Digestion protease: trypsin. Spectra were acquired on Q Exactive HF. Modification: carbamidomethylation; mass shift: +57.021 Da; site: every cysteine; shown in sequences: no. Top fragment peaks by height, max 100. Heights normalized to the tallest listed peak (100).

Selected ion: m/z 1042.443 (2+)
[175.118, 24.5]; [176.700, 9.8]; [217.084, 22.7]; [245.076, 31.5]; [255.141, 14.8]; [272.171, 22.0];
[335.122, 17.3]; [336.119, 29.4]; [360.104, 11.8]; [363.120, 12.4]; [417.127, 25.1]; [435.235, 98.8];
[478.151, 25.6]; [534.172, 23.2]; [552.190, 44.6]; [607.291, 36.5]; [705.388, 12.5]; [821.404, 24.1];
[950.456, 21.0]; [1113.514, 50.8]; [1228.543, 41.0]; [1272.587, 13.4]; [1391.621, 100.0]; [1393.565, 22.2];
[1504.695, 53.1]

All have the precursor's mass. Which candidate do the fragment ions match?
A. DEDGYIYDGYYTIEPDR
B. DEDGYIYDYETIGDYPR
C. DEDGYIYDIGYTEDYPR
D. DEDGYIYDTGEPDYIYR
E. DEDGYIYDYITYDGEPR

(B)

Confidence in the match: near certain, 99%
Peak labels: 175.118 (y1); 272.171 (y2); 435.235 (y3); 607.291 (y5); 821.404 (y7); 950.456 (y8); 1113.514 (y9); 1228.543 (y10); 1391.621 (y11); 1504.695 (y12); 245.076 (b2); 360.104 (b3); 417.127 (b4); 255.141 (y2-NH3); 217.084 (a2); 336.119 (internal DGY)